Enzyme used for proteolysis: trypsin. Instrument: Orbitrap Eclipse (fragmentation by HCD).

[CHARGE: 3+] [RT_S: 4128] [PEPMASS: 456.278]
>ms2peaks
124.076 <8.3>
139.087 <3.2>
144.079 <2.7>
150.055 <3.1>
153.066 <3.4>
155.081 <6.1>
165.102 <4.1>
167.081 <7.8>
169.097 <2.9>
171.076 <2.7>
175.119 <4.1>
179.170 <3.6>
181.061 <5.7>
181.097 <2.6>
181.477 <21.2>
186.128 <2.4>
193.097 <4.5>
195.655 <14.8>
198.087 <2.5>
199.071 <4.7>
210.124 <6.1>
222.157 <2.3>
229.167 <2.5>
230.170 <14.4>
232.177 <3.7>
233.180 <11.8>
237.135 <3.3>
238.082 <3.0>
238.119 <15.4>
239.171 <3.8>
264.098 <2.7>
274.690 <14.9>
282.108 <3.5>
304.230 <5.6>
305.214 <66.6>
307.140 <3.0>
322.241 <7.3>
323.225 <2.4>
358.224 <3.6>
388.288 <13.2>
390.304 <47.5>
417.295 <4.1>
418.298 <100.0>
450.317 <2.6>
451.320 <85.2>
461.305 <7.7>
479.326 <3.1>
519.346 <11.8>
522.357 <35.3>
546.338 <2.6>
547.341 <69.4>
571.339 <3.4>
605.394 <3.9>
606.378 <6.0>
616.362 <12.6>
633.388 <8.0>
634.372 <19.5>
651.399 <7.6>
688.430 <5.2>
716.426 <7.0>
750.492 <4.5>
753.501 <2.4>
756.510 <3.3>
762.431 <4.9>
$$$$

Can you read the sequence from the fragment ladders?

In neutral form, the 3+ precursor at m/z 456.278 has a mass of 1365.812 Da.

y ions: C-terminus first, starting mass water plus a proton (19.018):
y1 451.320: +432.302 = K(+304.21)
y2 522.357: +71.037 = A
y3 605.394: +83.037 = T(-18.01)
Subtract the last y ion from the whole peptide (MH+): 761.43 = a gap that this step does not resolve

b ladder, starting at 1.007 for a proton, read from the N-terminus:
b1 418.298: +417.291 = L/I with the terminal +304.21
b2 547.341: +129.043 = E
b3 634.372: +87.031 = S
b4 762.431: +128.059 = Q
Gap from the last b ion to MH+ - H2O: 586.38 = a gap that this step does not resolve

Match: [+304.2071]-IESQT[-18.0106]AK[+304.2071], calculated mass 1365.811 Da. The masses do not tell L from I, so that choice is not read from the ladders.

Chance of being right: 0.90
Assignments: 155.081: internal T[-18.0106]A | 305.214: cleaved tag | 358.224: y4-H2O++ | 390.304: a1 | 418.298: b1 | 451.320: y1 | 519.346: a2 | 522.357: y2 | 547.341: b2 | 605.394: y3 | 606.378: a3 | 616.362: b3-H2O | 634.372: b3 | 716.426: y4-NH3 | 762.431: b4